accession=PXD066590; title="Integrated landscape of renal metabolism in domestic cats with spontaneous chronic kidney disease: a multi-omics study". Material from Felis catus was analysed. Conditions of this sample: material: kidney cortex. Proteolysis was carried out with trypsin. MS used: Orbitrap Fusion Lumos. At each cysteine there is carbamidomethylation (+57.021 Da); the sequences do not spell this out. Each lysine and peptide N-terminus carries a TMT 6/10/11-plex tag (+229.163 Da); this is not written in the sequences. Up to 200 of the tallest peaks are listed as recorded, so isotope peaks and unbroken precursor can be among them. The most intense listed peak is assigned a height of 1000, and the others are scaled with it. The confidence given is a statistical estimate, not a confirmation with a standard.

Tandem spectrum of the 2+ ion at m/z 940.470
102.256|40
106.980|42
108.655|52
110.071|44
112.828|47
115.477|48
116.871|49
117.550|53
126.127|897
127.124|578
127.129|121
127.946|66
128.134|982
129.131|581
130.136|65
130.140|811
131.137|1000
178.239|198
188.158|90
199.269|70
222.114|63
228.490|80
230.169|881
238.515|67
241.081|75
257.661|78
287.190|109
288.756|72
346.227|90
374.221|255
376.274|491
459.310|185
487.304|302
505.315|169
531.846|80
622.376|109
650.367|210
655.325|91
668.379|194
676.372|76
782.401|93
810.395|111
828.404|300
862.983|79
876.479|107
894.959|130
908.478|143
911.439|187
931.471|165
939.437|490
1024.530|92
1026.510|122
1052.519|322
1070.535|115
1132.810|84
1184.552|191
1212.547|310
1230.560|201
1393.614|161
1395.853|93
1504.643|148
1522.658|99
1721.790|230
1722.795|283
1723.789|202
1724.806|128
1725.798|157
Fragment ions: 131.137 is tag reporter, 128.134 is tag reporter, 126.127 is tag reporter, 230.169 is intact tag, 130.140 is tag reporter, 129.131 is tag reporter, 127.124 is tag reporter, 376.274 is y1, 1052.519 is b7, 1212.547 is b8, 487.304 is b3, 828.404 is y4, 374.221 is b2, 650.367 is b4, 1230.560 is y7, 668.379 is y3, 1184.552 is a8, 459.310 is a3, 505.315 is y2, 1393.614 is y8, 1504.643 is b10, 127.129 is tag reporter, 1070.535 is y6, 810.395 is b5, 287.190 is b1, 622.376 is a4, 782.401 is a5, 1024.530 is a7, 346.227 is a2, 130.136 is tag reporter
Assignment: GSLYCELCYEK
Confidence: 99%
PTMs: only the fixed ones
Calculated monoisotopic mass: 1878.9262 Da
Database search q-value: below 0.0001
Protein: PDZ and LIM domain 5 (PDLIM5, A0ABI7XWW3)
Species: Felis catus
Precursor neutral mass: 1878.925 Da